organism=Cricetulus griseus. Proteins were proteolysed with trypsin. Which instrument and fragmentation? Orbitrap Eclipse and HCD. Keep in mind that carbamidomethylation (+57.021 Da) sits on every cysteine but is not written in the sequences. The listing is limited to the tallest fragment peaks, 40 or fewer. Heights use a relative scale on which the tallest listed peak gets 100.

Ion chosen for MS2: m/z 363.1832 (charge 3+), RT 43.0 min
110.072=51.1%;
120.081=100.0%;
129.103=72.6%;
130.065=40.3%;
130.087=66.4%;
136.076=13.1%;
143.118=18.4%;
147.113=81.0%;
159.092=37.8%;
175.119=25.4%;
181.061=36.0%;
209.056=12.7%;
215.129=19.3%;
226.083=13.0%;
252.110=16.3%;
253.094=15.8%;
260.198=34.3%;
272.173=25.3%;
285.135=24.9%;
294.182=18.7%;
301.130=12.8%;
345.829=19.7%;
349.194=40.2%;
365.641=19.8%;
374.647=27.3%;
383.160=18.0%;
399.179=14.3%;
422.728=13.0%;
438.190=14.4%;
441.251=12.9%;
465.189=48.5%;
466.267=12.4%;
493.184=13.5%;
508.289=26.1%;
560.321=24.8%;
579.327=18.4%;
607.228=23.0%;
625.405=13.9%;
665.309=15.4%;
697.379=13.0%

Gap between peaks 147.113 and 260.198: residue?
Here the gap is 113.085, a match for leucine or isoleucine (L/I) with its residue mass of 113.084.

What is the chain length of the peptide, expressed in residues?
Number of residues: 8.

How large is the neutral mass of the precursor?
First m/z − 1.00728, then × 3: 1086.528 Da.

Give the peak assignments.
imm(H) 110.07
imm(F) 120.08
y1-H2O 129.10
y1-NH3 130.09
y1 147.11
imm(W) 159.09
y3-NH3++ 215.13
b2-H2O 226.08
internal HN 252.11
y2 260.20
internal FH 285.14
internal NW 301.13
y5++ 349.19
internal NFH 399.18
y6++ 422.73
internal HNW 438.19
y4 560.32
y5 697.38

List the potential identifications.
1) ENFHNWLK (confidence 0.99)

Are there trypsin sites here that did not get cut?
There are none.

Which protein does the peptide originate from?
Transgelin (Tagln2, G3H7Z2), residues 50 to 57.

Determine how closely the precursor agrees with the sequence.
m/z (calc) = 363.1822; error = +2.8 ppm.

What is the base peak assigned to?
The ion at m/z 120.081 is imm(F), corresponding to the immonium ion of phenylalanine.